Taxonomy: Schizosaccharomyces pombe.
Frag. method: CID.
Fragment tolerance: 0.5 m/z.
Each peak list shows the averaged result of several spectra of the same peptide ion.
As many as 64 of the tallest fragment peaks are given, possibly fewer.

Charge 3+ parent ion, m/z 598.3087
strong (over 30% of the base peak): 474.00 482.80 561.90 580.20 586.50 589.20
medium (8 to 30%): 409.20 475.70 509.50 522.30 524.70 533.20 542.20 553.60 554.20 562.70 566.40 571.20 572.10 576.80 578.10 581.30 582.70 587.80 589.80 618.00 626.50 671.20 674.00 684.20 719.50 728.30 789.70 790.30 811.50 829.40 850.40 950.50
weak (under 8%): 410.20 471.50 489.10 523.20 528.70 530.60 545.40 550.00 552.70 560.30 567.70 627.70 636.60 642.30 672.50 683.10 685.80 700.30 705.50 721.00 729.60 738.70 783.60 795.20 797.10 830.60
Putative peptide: ADLELEGTPPFTIAYR
Probability correct: 90%
Runners-up: none
Mods: none | Cleavages seen: 7 of 15 | From protein: Nucleoporin pom152 (pom152, O94385)
Interpreted peaks: y3 409.20, y8²⁺ 482.80, y4 522.30, y9²⁺ 533.20, b5 542.20, y10²⁺ 561.90, y11²⁺ 626.50, b6 671.20, y12²⁺ 683.10, b14-H2O²⁺ 719.50, b7 728.30, b8 829.40, b8 M+1 830.60, y7-NH3 850.40